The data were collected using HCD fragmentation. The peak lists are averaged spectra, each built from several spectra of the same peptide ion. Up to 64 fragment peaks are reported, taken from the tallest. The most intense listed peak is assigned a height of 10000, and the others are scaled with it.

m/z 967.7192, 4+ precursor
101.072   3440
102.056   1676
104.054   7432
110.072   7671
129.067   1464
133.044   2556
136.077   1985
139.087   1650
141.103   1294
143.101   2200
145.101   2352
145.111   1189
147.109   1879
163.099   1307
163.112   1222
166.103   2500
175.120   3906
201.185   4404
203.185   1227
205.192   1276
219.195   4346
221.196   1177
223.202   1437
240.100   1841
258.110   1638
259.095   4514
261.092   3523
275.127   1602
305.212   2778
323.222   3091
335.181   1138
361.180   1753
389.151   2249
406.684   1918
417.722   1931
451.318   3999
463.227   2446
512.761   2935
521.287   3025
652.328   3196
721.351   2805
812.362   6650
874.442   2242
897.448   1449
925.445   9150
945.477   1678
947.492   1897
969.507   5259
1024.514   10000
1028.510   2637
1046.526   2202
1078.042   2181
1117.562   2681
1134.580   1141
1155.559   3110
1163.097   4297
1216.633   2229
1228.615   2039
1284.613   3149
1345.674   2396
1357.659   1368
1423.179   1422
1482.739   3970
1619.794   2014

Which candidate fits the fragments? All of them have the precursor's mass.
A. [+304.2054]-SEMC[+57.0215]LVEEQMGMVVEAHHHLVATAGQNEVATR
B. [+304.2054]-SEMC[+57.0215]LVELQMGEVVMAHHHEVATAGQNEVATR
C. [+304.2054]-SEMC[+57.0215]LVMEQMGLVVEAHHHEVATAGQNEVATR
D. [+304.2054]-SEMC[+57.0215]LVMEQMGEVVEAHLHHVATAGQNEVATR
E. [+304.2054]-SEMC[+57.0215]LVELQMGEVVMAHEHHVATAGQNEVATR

Answer: C
In terms of matched b and y ions, the counts are 11 for A, 14 for B, 21 for C, 16 for D and 12 for E.

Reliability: 99%
What each peak is: [(101.072, "imm Q"), (102.056, "imm E"), (104.054, "imm M"), (110.072, "imm H"), (129.067, "AG internal"), (133.044, "imm C(cam)"), (175.120, "y1+"), (240.100, "EQ-H2O internal"), (258.110, "EQ internal"), (261.092, "EM internal"), (275.127, "HH internal"), (305.212, "tag ion"), (389.151, "MEQ internal"), (521.287, "b2+"), (652.328, "b3+"), (812.362, "b4+"), (874.442, "y8+"), (897.448, "a5+"), (925.445, "b5+"), (945.477, "y9+"), (1024.514, "b6+"), (1028.510, "y19++"), (1046.526, "y10+"), (1078.042, "y20++"), (1117.562, "y11+"), (1134.580, "y21++"), (1155.559, "b7+"), (1163.097, "y22++"), (1216.633, "y12+"), (1228.615, "y23++"), (1284.613, "b8+"), (1345.674, "y13+"), (1482.739, "y14+"), (1619.794, "y15+")]